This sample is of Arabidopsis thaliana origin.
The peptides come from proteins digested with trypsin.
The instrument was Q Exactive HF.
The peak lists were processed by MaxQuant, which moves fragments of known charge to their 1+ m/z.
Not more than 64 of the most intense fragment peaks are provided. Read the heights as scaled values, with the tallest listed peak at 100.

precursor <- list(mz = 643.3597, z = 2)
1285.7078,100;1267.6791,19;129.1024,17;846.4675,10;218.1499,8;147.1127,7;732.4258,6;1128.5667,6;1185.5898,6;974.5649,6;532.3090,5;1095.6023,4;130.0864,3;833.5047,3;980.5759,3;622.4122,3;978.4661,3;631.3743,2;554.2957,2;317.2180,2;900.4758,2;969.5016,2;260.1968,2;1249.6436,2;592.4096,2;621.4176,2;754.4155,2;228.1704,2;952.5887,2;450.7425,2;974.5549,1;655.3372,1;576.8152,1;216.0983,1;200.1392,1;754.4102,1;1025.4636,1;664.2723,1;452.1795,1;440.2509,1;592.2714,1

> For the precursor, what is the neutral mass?
With 1.00728 as the proton mass, (m/z − 1.00728) × 2 = 1284.705 Da.

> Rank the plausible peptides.
[Gln->pyro-Glu]-QTVKNTVSQVAK (confidence 99%)

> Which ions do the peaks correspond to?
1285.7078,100 prec;1267.6791,19 none;129.1024,17 y1-H2O;846.4675,10 y8;218.1499,8 y2;147.1127,7 y1;732.4258,6 y7;1128.5667,6 none;1185.5898,6 none;974.5649,6 y9;532.3090,5 y5;1095.6023,4 none;130.0864,3 y1-NH3;833.5047,3 none;980.5759,3 none;622.4122,3 none;978.4661,3 none;631.3743,2 y6;554.2957,2 b5;317.2180,2 y3;900.4758,2 none;969.5016,2 b9;260.1968,2 none;1249.6436,2 none;592.4096,2 none;621.4176,2 none;754.4155,2 none;228.1704,2 none;952.5887,2 none;450.7425,2 none;974.5549,1 none;655.3372,1 b6;576.8152,1 none;216.0983,1 none;200.1392,1 y2-H2O;754.4102,1 b7;1025.4636,1 none;664.2723,1 none;452.1795,1 none;440.2509,1 b4;592.2714,1 none